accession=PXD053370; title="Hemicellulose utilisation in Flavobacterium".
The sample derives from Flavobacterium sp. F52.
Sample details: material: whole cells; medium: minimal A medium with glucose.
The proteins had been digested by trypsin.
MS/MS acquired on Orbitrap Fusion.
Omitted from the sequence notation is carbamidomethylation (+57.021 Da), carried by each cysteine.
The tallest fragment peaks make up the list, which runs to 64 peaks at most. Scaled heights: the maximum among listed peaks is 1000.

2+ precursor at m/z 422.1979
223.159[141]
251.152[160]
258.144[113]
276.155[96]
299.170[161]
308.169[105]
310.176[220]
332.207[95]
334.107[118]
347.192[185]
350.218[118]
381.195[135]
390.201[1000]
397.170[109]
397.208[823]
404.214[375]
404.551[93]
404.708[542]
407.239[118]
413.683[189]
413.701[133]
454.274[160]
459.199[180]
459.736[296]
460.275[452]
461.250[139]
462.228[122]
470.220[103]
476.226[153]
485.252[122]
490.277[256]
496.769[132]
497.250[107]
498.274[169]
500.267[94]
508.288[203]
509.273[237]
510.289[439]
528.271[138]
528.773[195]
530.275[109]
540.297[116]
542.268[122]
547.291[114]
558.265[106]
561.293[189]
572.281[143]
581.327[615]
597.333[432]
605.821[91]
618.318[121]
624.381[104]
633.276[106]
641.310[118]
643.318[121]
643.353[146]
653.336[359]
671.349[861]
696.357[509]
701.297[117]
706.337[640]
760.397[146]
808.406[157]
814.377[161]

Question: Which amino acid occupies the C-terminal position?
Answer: Lysine, K.

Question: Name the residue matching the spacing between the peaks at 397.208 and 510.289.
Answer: For a gap of 113.081, the match is leucine or isoleucine (L/I), with residue mass 113.084.

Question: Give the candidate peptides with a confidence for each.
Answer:
- M(+15.99)DALSYK - 0.99

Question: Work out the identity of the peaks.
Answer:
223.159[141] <?>
251.152[160] <?>
258.144[113] <?>
276.155[96] <?>
299.170[161] <?>
308.169[105] <?>
310.176[220] <y2+>
332.207[95] <?>
334.107[118] <b3+>
347.192[185] <?>
350.218[118] <?>
381.195[135] <?>
390.201[1000] <precursor-CH4SO++>
397.170[109] <?>
397.208[823] <y3+>
404.214[375] <?>
404.551[93] <?>
404.708[542] <?>
407.239[118] <?>
413.683[189] <precursor-NH3++>
413.701[133] <?>
454.274[160] <?>
459.199[180] <?>
459.736[296] <?>
460.275[452] <?>
461.250[139] <?>
462.228[122] <?>
470.220[103] <?>
476.226[153] <?>
485.252[122] <?>
490.277[256] <?>
496.769[132] <?>
497.250[107] <?>
498.274[169] <?>
500.267[94] <?>
508.288[203] <?>
509.273[237] <?>
510.289[439] <y4+>
528.271[138] <?>
528.773[195] <?>
530.275[109] <?>
540.297[116] <?>
542.268[122] <?>
547.291[114] <?>
558.265[106] <?>
561.293[189] <?>
572.281[143] <?>
581.327[615] <y5+>
597.333[432] <?>
605.821[91] <?>
618.318[121] <?>
624.381[104] <?>
633.276[106] <?>
641.310[118] <?>
643.318[121] <?>
643.353[146] <?>
653.336[359] <?>
671.349[861] <?>
696.357[509] <y6+>
701.297[117] <?>
706.337[640] <?>
760.397[146] <?>
808.406[157] <?>
814.377[161] <?>

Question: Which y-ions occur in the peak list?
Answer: y2, y3, y4, y5 and y6.